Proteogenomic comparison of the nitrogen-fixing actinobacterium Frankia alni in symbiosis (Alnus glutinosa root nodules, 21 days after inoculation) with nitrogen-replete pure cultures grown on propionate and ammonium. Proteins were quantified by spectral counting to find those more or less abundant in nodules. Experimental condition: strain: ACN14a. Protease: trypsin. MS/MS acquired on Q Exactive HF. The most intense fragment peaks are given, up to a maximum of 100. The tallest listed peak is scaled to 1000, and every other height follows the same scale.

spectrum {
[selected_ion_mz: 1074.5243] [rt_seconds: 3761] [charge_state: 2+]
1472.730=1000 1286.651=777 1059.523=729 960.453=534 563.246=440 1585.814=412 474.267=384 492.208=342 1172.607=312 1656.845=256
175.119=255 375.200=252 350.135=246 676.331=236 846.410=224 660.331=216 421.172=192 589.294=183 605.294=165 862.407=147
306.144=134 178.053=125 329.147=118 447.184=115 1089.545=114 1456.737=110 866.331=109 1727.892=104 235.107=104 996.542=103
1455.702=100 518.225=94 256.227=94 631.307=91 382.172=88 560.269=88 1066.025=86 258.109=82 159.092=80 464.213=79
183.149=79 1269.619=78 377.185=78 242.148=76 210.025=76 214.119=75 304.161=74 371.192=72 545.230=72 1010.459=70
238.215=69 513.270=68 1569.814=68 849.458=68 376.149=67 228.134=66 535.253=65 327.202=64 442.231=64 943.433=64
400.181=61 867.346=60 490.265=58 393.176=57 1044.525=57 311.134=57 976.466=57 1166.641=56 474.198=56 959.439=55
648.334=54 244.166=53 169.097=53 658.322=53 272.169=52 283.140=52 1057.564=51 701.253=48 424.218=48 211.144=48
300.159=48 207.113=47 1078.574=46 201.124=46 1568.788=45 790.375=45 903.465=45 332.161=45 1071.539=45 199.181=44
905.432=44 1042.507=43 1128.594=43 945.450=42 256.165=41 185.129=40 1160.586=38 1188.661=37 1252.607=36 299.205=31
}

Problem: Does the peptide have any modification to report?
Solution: No modification to report.

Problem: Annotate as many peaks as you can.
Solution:
mz,ion
159.092,imm. W
175.119,y1
185.129,int. AL
207.113,int. YA-CO
214.119,int. VN
228.134,int. NI
235.107,int. YA
256.165,int. AAL
304.161,y2
306.144,int. YAA
327.202,int. NIV
350.135,b3
375.200,y3
377.185,int. YAAA
393.176,a4
421.172,b4
464.213,a5
474.198,b5-H2O
474.267,y4
492.208,b5
535.253,a6
545.230,b6-H2O
563.246,b6
589.294,y5
648.334,a7
658.322,b7-H2O
660.331,y6
676.331,b7
846.410,y7
862.407,b8
943.433,y8-NH3
960.453,y8
1059.523,y9
1066.025,prec-NH3(2+)
1089.545,b10
1172.607,y10
1269.619,y11-NH3
1286.651,y11
1455.702,y12-NH3
1472.730,y12
1568.788,y13-NH3
1585.814,y13
1656.845,y14
1727.892,y15

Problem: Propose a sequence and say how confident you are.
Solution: ADYAAALWNIVNWADVAER
Match probability: 0.99
Next best: none found